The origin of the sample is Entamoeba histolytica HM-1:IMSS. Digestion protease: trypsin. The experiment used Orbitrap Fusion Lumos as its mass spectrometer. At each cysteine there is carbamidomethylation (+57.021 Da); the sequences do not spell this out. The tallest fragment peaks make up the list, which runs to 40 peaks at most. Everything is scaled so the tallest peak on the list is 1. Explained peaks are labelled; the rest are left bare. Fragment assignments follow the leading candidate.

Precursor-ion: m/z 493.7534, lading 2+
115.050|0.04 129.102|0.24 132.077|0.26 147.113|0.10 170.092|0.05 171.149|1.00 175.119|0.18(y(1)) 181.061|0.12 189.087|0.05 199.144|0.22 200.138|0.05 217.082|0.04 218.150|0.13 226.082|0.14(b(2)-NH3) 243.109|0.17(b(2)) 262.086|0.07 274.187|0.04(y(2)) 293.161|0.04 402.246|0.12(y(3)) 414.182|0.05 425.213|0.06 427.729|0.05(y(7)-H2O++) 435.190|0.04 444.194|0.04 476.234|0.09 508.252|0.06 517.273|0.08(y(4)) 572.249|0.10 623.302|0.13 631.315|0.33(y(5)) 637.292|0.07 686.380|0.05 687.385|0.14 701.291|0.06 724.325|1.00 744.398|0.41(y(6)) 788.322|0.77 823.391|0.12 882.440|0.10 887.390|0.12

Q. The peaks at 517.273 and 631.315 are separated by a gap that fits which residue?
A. gap=114.042; residue=asparagine (N); residue mass=114.043

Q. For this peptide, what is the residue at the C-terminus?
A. The residue is arginine (R).

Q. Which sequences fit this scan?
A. NQLNDQVR
How sure: firm

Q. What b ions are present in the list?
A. b2.